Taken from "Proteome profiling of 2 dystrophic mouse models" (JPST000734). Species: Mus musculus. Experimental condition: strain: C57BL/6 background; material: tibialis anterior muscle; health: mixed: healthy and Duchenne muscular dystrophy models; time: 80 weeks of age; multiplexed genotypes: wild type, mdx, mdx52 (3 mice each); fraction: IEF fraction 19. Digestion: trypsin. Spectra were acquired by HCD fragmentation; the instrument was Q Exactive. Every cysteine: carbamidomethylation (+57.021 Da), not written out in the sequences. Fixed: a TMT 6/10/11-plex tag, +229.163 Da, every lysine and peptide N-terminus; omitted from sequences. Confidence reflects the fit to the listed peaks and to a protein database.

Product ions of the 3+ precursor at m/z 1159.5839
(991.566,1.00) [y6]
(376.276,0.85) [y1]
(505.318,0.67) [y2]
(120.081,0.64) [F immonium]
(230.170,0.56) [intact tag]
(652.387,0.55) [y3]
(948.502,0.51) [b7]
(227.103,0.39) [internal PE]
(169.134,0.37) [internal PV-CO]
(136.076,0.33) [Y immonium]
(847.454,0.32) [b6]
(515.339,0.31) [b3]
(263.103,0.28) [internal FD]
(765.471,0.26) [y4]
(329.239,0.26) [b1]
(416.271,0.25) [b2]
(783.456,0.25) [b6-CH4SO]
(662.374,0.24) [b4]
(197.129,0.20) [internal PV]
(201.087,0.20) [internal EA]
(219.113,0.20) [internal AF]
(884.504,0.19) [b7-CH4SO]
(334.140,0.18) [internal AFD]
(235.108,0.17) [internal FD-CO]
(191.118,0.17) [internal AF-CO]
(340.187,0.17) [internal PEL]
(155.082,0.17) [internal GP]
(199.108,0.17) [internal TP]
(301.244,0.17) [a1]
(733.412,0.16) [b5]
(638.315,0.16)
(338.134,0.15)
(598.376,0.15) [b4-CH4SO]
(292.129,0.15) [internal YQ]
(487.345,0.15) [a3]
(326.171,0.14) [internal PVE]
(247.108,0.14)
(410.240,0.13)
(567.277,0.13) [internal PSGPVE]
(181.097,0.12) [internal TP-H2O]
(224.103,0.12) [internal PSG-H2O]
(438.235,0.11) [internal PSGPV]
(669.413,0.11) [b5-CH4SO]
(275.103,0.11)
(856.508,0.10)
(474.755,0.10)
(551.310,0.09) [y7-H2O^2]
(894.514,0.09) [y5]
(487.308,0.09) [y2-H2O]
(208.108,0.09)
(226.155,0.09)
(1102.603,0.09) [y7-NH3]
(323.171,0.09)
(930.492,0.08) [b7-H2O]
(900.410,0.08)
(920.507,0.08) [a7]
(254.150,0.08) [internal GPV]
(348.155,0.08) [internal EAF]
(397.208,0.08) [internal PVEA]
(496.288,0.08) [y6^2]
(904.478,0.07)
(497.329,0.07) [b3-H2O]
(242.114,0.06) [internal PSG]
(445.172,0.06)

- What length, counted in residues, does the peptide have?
  It has 27 residues.

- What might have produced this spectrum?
  VSVM(+15.99)ANTPSGPVEAFDFAEYQPELFEK
Chance of being right: 99%

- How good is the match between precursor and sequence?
  The computed m/z is 1159.5827; the error is therefore +1.0 ppm.

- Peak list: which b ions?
  b1, b2, b3, b4, b5, b6 and b7.